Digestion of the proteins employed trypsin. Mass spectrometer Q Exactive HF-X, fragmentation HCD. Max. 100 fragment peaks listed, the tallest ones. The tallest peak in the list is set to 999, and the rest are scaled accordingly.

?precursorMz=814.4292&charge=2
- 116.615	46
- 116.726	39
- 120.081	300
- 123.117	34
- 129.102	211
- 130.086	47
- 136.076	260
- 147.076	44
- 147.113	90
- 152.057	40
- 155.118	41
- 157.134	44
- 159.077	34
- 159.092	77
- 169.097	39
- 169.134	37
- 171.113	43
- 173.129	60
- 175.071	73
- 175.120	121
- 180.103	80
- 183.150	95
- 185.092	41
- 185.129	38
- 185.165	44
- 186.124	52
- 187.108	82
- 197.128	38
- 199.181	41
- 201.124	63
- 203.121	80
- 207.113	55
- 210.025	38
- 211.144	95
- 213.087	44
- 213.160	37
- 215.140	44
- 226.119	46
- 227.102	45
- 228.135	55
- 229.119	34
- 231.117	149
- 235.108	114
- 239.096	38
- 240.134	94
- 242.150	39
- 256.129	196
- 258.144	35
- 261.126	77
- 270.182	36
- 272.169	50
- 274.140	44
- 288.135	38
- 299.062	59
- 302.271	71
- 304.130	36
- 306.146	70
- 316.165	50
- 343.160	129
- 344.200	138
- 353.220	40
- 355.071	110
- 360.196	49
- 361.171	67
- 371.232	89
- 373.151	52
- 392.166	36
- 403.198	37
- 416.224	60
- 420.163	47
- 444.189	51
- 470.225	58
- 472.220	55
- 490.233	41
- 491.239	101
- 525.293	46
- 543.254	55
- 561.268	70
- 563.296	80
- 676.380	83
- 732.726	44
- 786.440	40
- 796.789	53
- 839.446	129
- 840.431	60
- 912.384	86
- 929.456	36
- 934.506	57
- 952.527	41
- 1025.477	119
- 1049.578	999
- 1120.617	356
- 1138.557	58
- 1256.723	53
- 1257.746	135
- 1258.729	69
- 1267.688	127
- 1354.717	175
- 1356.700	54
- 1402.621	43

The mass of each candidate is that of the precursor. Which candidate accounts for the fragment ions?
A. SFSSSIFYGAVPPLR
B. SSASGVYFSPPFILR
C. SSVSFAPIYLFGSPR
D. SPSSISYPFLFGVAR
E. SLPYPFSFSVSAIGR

(C)
b and y ions matched: 2 for A, 2 for B, 16 for C, 2 for D and 2 for E.

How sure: almost certain
Marked peaks: 175.120: y1 +R, 272.169: y2 +P, 416.224: y4 +GS, 563.296: y5 +F, 676.380: y6 +L, 839.446: y7 +Y, 952.527: y8 +I, 1049.578: y9 +P, 525.293: y9++, 1120.617: y10 +A, 1267.688: y11 +F, 1354.717: y12 +S, 175.071: b2 +SS, 274.140: b3 +V, 361.171: b4 +S, 1356.700: b13, 934.506: y8-H2O, 256.129: b3-H2O, 343.160: b4-H2O, 490.233: b5-H2O, 561.268: b6-H2O, 147.076: a2, 169.097: int AP, 183.150: int PI-CO, 185.092: int SP, 187.108: int SV, 207.113: int SF-CO, 211.144: int PI, 235.108: int SF, 288.135: int SFA-H2O, 306.146: int SFA, 316.165: int FAP, 403.198: int SFAP, 120.081: Imm-F, 136.076: Imm-Y